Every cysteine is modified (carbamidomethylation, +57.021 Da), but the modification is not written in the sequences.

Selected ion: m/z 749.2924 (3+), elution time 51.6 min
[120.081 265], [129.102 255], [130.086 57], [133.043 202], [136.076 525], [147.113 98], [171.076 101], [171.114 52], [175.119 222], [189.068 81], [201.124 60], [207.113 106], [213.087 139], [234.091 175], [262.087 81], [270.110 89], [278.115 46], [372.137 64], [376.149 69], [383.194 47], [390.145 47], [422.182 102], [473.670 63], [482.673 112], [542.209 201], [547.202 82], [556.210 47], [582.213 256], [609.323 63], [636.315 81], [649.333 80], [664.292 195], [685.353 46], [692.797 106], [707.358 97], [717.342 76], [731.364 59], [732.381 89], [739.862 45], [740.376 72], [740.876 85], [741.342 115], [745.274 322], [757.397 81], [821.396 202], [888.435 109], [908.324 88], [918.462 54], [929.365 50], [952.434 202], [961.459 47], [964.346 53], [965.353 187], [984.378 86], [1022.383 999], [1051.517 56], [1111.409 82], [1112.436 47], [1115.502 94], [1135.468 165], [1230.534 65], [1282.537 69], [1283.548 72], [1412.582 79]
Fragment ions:
| m/z | ion |
|---|---|
| 120.08 | imm(F) |
| 133.04 | a1 |
| 136.08 | imm(Y) |
| 171.11 | int IG |
| 175.12 | y1 |
| 234.09 | a2 |
| 262.09 | b2 |
| 278.12 | int GGY |
| 372.14 | b3-H2O |
| 390.15 | b3 |
| 422.18 | y3 |
| 473.67 | b7-H2O^2+ |
| 482.67 | b7^2+ |
| 547.20 | b8-H2O^2+ |
| 556.21 | b8^2+ |
| 582.21 | y4 |
| 745.27 | y5 |
| 964.35 | b7 |
| 965.35 | y7 |
| 984.38 | y15-NH3^2+ |
| 1022.38 | y8 |
| 1111.41 | b8 |
| 1135.47 | y9 |
| 1282.54 | y10 |
| 1283.55 | y10 isotope |
Candidate: CTQFCH(ox)NFIGGYYCSCR (0.65)
Precursor neutral mass: 2244.855 Da

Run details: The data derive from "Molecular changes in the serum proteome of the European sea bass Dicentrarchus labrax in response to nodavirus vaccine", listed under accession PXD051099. The origin of the sample is Dicentrarchus labrax. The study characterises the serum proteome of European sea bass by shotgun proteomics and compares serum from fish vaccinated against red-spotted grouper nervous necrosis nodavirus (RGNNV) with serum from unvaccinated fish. Sample details: material: blood serum. The sample was digested using trypsin. Measurements were performed with Orbitrap Exploris 480 as the instrument.